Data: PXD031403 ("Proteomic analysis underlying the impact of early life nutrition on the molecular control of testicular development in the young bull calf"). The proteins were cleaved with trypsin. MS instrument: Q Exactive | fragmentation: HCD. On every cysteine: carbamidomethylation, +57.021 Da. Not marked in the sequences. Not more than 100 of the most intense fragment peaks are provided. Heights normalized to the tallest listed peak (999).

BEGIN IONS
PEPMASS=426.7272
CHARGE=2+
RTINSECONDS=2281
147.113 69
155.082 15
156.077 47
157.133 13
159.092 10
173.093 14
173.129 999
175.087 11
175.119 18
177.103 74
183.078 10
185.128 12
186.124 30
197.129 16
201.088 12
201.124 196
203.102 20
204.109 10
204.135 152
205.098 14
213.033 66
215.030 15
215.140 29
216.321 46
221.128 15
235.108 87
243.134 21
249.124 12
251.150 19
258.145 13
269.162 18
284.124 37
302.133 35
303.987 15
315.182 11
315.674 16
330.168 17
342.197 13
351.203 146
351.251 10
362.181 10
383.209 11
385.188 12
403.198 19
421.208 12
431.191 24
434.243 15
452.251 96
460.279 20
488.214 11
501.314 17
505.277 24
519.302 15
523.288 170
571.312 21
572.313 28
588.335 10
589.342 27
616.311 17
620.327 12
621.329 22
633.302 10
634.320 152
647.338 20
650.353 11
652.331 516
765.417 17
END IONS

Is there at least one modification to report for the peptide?
No, there is none to report.

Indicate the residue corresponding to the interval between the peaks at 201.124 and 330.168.
Peak-to-peak difference 129.044; matches glutamate (E), residue mass 129.043.

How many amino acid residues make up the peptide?
Peptide length = 8 residues.

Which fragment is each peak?
147.113 [y1] | 204.135 [y2] | 351.203 [y3] | 452.251 [y4] | 523.288 [y5] | 652.331 [y6] | 765.417 [y7] | 383.209 [y7^2] | 201.124 [b2] | 330.168 [b3] | 186.124 [y2-H2O] | 434.243 [y4-H2O] | 505.277 [y5-H2O] | 634.320 [y6-H2O] | 173.129 [a2] | 155.082 [internal AT-H2O] | 173.093 [internal AT] | 177.103 [internal FG-CO] | 183.078 [internal EA-H2O] | 201.088 [internal EA] | 205.098 [internal FG] | 215.140 [internal LE-CO] | 221.128 [internal TF-CO] | 243.134 [internal LE] | 249.124 [internal TF] | 284.124 [internal EAT-H2O] | 302.133 [internal EAT]

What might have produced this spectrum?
{"SLEATFGK": "confident, 99%"}

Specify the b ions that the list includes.
b2 and b3.

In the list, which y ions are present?
y1, y2, y3, y4, y5, y6 and y7.